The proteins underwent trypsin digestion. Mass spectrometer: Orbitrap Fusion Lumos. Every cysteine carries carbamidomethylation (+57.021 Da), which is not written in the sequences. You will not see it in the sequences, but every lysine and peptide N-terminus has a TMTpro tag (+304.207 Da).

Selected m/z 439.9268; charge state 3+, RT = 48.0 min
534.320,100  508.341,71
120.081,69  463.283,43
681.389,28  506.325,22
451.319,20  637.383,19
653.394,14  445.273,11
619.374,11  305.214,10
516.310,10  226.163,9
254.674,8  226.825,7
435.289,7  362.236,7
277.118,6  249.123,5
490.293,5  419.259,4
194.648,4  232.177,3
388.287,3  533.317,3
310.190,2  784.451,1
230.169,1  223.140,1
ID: GTAFEGK
Match confidence: very strong
PTMs: only the fixed ones
Chemical formula: C47[13C]14H98N10[15N]4O17
Calculated monoisotopic mass: 1316.7585 Da
Cleavages seen: 6 of 6
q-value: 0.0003
Order not shown by the fragments: none
Marked peaks:
b(3)	534.320
y(2)	508.341
immonium F	120.081
b(2)	463.283
b(4)	681.389
a(3)	506.325
y(1)	451.319
y(3)	637.383
a(4)	653.394
b(2)-H2O	445.273
y(3)-H2O	619.374
whole tag	305.214
b(3)-H2O	516.310
y(1) 2+	226.163
y(2) 2+	254.674
a(2)	435.289
b(1)	362.236
internal FE	277.118
internal FE-CO	249.123
y(3)-H2O 2+	310.190
y(4)	784.451